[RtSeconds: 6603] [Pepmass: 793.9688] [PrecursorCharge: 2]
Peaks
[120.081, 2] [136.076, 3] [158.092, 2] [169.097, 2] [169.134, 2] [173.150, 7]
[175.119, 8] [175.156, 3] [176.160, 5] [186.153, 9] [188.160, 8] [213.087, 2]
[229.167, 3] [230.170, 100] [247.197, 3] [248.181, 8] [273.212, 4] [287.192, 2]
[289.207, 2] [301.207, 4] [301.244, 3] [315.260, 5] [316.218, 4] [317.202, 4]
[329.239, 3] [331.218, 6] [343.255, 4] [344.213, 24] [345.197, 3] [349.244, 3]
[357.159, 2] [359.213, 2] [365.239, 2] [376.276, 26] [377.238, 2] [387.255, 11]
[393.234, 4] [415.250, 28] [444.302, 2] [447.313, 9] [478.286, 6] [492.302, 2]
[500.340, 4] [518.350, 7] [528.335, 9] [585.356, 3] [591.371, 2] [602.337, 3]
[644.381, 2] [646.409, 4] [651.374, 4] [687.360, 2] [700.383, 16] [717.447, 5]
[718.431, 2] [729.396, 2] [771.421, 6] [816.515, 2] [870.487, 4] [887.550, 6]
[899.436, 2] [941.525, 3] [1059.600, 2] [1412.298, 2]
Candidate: (tmt)-NAIGDAVAQAAK(tmt), probability 0.99
Chemical formula: C63[13C]8H121N17[15N]2O21 | Monoisotopic mass: 1585.9194 Da | Precursor mass error: +2.3 ppm | Explained intensity: 64% | Source protein: UTP-monosaccharide-1-phosphate uridylyltransferase (EMIHUDRAFT_454930, R1FUT0) | Measured neutral mass: 1585.923 Da | Order not shown by the fragments: none
Peak labels: 230.170 [intact tag]; 316.218 [a1]; 344.213 [b1]; 376.276 [y1]; 387.255 [a2]; 415.250 [b2]; 447.313 [y2]; 500.340 [a3]; 518.350 [y3]; 528.335 [b3]; 585.356 [b4]; 646.409 [y4]; 700.383 [b5]; 717.447 [y5]; 771.421 [b6]; 816.515 [y6]; 870.487 [b7]; 887.550 [y7]; 941.525 [b8]; 1059.600 [y9]

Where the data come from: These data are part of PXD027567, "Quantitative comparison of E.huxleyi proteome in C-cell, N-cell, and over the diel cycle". Sample species: Emiliania huxleyi. Enzymatic digestion was performed using trypsin. MS/MS on Q Exactive HF, fragmentation by HCD.